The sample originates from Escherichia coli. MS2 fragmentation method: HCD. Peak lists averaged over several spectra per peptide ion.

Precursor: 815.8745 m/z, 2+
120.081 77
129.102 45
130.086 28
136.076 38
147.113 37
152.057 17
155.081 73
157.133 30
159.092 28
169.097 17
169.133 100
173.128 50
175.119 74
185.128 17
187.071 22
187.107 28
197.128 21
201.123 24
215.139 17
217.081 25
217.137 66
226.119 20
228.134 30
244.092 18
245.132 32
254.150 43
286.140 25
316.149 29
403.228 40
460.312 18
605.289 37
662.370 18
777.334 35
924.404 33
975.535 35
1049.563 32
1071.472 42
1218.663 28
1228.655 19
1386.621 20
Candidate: IMTDVFFGDSDVER
Estimated probability: 0.99
Mods: none; Matched intensity: 35%; Bond coverage: 7 of 13; Order not shown by the fragments: I1-M2, T3-V5, G8-D9, S10-D11, V12-E13
Peaks accounted for:
Imm-F: 120.081
y1: 175.119
a2: 217.137
b2: 245.132
int TDV: 316.149
y3: 403.228
y5: 605.289
y7: 777.334
y8: 924.404
y9: 1071.472
y12: 1386.621